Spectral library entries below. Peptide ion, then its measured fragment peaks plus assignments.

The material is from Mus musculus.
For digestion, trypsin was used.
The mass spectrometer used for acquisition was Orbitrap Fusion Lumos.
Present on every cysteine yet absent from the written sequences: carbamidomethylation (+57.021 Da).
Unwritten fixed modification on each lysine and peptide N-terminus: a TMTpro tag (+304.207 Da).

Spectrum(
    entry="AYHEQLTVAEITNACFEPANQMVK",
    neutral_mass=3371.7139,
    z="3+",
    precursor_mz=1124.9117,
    mz_array=[110.071,120.080,169.097,175.118,186.087,215.138,216.097,230.170,243.108,280.111,283.139,287.134,300.166,305.214,308.106,323.224,348.256,376.251,388.289,394.169,411.198,437.148,451.319,539.314,542.238,550.387,648.378,676.372,681.427,777.420,792.461,805.415,809.486,822.441,905.479,915.462,923.528,923.987,931.470,933.473,994.564,1018.562,1046.557,1074.593,1091.617,1103.580,1112.571,1119.611,1129.594,1147.604,1200.667,1202.648,1218.678,1220.660,1228.662,1246.672,1299.697,1317.710,1418.756,1428.740,1446.752,1559.836,1642.873,1660.882],
    intensity_array=[6,3,3,2,2,2,3,9,3,4,5,5,4,10,2,3,3,13,6,3,8,3,43,21,5,24,7,30,19,8,5,48,6,8,13,2,6,3,3,86,3,17,51,6,38,10,5,3,100,35,4,4,7,3,41,23,4,37,3,4,42,7,11,2],
    ann=["H immonium","F immonium","internal PA","","internal NA","internal LT","internal TN","","internal NQ","internal CF-CO","internal PAN","internal TNA","","whole tag","internal CF","","a1","b1","","","internal PANQ","internal CFE","y1","b2","internal PANQM","y2","a3","b3","y3","a4","y4-NH3","b4","y4","","a5","b5-H2O","y5","","","b5","y6","a6","b6","y7-NH3","y7","","","a7","b7-H2O","b7","","y8-H2O","a8","y8","b8-H2O","b8","b9-H2O","b9","a10","b10-H2O","b10","b11","b12-H2O","b12"]
)
Probability: 99%

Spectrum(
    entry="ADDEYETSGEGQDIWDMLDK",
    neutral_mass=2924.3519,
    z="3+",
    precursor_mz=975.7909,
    mz_array=[110.071,116.070,120.080,136.075,158.092,159.091,171.076,175.119,183.149,185.092,186.087,187.071,197.128,201.123,211.144,212.102,213.087,216.098,227.102,229.118,230.170,232.176,244.092,248.193,261.119,274.102,284.086,288.202,301.112,305.214,323.225,348.256,362.235,376.251,376.287,388.287,390.303,404.283,418.298,420.241,436.254,450.315,451.319,491.278,548.371,564.403,566.346,606.304,679.430,735.347,735.395,810.472,870.416,898.410,925.497,999.457,1005.494,1020.555,1027.452,1110.489,1111.578,1128.500,1197.518,1215.532],
    intensity_array=[33,6,26,48,8,27,9,24,7,6,10,13,6,12,7,10,8,6,6,8,61,8,12,7,7,7,18,7,19,49,37,7,6,17,6,25,10,7,14,7,6,6,100,13,7,13,47,38,19,76,6,11,18,48,26,13,13,6,48,13,19,12,11,9],
    ann=["","","","Y immonium","internal GQ-CO","W immonium","","","","","internal GQ","internal GE","","internal DI-CO","","","","internal QD-CO","","internal DI","","","internal QD","","","internal SGE","","","internal GQD","whole tag","","a1","","b1","","","","","","","","","y1","b2","","","y2","b3","y3","b4","","y4","a5","b5","y5","a6","","","b6","b7-H2O","y6","b7","b8-H2O","b8"]
)
Probability: 99%

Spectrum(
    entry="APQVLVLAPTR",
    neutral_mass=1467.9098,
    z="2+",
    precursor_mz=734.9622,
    mz_array=[110.071,115.086,120.080,136.075,158.092,175.118,181.579,198.123,199.107,212.103,226.118,230.170,239.113,240.097,241.081,259.140,277.117,297.192,301.185,304.230,305.214,323.224,325.186,348.256,356.192,373.219,376.251,384.187,390.303,401.213,407.261,410.275,418.298,427.229,438.270,444.256,451.319,468.277,504.327,514.298,537.339,551.313,569.326,601.362,608.376,650.423,700.430,703.235,716.392,730.371,769.493,813.514,845.435,912.581,946.484,974.477,987.473,1093.669,1164.703,1239.748,1294.768,1311.681,1312.792,1313.690],
    intensity_array=[8,2,6,4,2,12,3,2,3,2,11,7,2,3,2,2,2,2,2,2,13,5,16,10,7,5,17,4,2,6,3,2,2,2,12,4,8,6,3,14,5,2,5,7,2,2,8,2,5,3,3,6,6,2,2,11,3,26,4,3,8,3,100,3],
    ann=["","","","","y1-NH3","y1","","","","","","","","","","y2-NH3","","","","","whole tag","","internal PQV","a1","y3-NH3","y3","b1","","","","","","","y4-NH3","internal PQVL","y4","","","","","internal PQVLV","","","b3","","internal PQVLVL","b4","","","","y7","b5","","b6","","","","y10","","","","","",""]
)
Probability: 99%

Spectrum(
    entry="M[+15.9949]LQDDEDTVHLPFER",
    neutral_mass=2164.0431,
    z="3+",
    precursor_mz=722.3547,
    mz_array=[110.071,120.080,124.087,136.075,155.081,159.091,175.119,183.149,187.071,199.071,211.144,216.097,223.155,226.082,226.118,227.066,230.170,232.176,244.092,245.076,251.150,265.118,305.214,321.209,323.224,337.114,338.097,348.256,355.125,356.108,373.135,376.251,388.251,388.287,404.282,406.262,418.298,451.319,452.249,468.275,480.271,501.335,508.341,531.255,548.282,548.373,564.404,565.333,629.393,661.366,664.362,693.391,744.418,798.424,807.455,859.444,897.492,998.539,1015.551,1103.515,1113.568,1283.681,1287.695,1472.661],
    intensity_array=[58,24,13,42,8,8,38,11,15,8,8,11,15,13,9,10,43,9,40,7,12,10,50,10,41,7,8,10,8,8,23,16,11,18,7,12,16,70,25,15,9,10,7,14,100,23,8,17,8,37,7,9,10,51,13,14,16,12,24,14,9,17,45,7],
    ann=["H immonium","F immonium","","","","","y1","","","","","","","","y3++","","","","","","","","whole tag","","","","","","","","","","","","","","","","b1","","","b2-CH4SO","","y4-NH3","y4","","","b2","b3-CH4SO","y5","","b3","b4-CH4SO","y6","","b5-CH4SO","y7","y8","","b7-CH4SO","y9","","","y12"]
)
Probability: 99%

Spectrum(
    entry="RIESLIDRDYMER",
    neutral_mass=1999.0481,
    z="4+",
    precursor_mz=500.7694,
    mz_array=[110.071,112.087,120.080,136.075,156.076,158.092,175.119,230.170,231.161,304.161,305.214,321.209,323.224,388.287,404.282,406.261,418.297,442.271,444.288,449.306,451.319,503.350,543.319,557.372,564.402,598.264,605.796,610.309,624.311,713.290,746.433,769.366,770.448,790.473,805.550,852.364,869.392,875.562,903.556,967.389,974.542,984.418,1016.640,1080.475,1097.501,1131.666,1245.671,1297.617,1385.766,1402.795,1408.648,1426.659,1539.745,1564.858,1640.820,1667.810,1668.902,1687.829,1797.942,1825.907,1839.917,1842.927,1872.925,1999.052],
    intensity_array=[36,6,12,20,7,8,44,11,6,7,20,7,15,8,10,7,10,6,16,7,46,10,6,6,11,35,7,6,6,21,9,15,11,10,7,6,61,14,20,20,11,6,7,8,11,17,12,38,12,20,11,21,30,8,8,15,11,11,7,26,32,100,11,88],
    ann=["","R-NH3 immonium","","Y immonium","","y1-NH3","y1","","b1++","y2","whole tag","","","","","","","","","","","","","b2-NH3","","y4","y9++","","","y5","","","","b4","","y6-NH3","y6","a5","b5","y7-NH3","","y7","b6","y8-NH3","y8","b7","","y10","b9-NH3","b9","y11-H2O","y11","y12","","","","","","","","","","",""]
)
Probability: 99%